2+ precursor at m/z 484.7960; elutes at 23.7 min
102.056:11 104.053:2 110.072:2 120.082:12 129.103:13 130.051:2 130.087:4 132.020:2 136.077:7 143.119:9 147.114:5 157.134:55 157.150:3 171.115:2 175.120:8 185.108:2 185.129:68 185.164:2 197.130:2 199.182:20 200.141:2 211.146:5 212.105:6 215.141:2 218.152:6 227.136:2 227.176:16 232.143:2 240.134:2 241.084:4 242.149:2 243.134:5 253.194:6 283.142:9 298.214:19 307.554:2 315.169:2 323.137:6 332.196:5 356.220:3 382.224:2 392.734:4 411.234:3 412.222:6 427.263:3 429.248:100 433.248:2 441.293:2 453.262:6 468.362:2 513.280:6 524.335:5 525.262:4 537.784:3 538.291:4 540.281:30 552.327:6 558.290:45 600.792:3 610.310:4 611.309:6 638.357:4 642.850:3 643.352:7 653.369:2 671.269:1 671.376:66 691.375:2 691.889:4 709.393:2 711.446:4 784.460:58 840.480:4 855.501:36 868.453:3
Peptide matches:
- LALLEPNAK [firm]
PTMs: none
Elemental formula: C44H77N11O13
Monoisotopic mass: 967.5702 Da
Bonds covered: 8 of 8
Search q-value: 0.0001
Neutral mass: 967.577 Da
Order not fixed by the main ion series: none
Annotation: 102.056 E immonium, 129.103 y1-H2O, 130.087 y1-NH3, 147.114 y1, 157.134 a2, 185.129 b2, 199.182 internal LL-CO, 200.141 y2-H2O, 212.105 internal PN, 215.141 internal LE-CO, 218.152 y2, 227.176 internal LL, 243.134 internal LE, 283.142 internal PNA, 298.214 b3, 315.169 y3-NH3, 332.196 y3, 356.220 internal LLE, 392.734 y7^2, 411.234 y4-H2O, 412.222 y4-NH3, 429.248 y4, 540.281 y5-H2O, 558.290 y5, 653.369 y6-H2O, 671.376 y6, 784.460 y7, 855.501 y8

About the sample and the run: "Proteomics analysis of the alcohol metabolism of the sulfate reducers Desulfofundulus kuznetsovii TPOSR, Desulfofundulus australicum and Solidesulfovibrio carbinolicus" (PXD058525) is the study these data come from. Conditions of this sample: material: cells; genotype: wild type; treatment: electron donor: methanol; dose: 20 mM; medium: sulfate basal medium with cobalt and vitamin B12; time: mid-exponential phase. The protease here was trypsin. The peptide ions were fragmented by HCD; the mass spectrometer was Orbitrap Exploris 480.